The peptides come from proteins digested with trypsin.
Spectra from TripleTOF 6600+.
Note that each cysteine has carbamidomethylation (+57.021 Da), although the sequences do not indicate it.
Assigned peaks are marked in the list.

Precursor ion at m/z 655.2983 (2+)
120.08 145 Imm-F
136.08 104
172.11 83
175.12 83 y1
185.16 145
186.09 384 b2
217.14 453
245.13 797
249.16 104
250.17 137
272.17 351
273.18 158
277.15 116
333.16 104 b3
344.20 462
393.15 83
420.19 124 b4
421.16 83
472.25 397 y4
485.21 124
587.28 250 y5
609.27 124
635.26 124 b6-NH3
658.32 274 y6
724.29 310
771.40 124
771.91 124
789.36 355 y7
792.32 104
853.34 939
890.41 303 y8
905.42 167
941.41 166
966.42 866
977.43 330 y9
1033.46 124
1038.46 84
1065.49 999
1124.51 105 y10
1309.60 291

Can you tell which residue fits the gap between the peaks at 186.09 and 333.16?
The match is phenylalanine (F): gap 147.07, residue mass 147.07.

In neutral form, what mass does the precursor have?
The calculation (m/z − 1.00728) × 2 returns 1308.582 Da.

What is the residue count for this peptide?
12 residues.

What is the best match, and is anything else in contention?
1. ANFSTMADPEAR	99%

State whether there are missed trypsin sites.
The peptide contains none.